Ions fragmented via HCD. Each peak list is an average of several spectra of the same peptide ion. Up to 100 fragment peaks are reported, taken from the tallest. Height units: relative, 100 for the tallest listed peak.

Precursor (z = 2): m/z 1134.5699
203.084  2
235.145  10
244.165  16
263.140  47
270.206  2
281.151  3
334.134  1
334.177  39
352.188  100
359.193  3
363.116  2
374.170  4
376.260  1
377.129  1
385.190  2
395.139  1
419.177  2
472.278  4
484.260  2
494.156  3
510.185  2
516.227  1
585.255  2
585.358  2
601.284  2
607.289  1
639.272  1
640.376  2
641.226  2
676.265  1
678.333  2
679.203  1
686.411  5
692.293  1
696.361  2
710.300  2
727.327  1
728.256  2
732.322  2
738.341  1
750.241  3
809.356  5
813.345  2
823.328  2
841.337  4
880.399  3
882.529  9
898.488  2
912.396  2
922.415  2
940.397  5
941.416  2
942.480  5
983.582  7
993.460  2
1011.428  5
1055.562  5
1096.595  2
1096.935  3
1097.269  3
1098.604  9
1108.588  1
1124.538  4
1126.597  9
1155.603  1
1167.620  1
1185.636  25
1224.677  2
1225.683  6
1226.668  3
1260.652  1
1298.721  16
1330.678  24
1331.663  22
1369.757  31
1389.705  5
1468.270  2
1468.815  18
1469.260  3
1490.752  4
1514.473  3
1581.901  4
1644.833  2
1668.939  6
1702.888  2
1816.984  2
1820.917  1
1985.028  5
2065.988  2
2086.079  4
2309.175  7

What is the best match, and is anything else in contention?
MAM(+15.99)CFSLVALSDTPVTILDPK (strong)

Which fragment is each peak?
203.084: b2+ | 244.165: y2+ | 359.193: y3+ | 472.278: y4+ | 585.358: y5+ | 686.411: y6+ | 882.529: y8+ | 983.582: y9+ | 1098.604: y10+ | 1167.620: y11-H2O+ | 1185.636: y11+ | 1298.721: y12+ | 1369.757: y13+ | 1468.815: y14+ | 1581.901: y15+ | 1668.939: y16+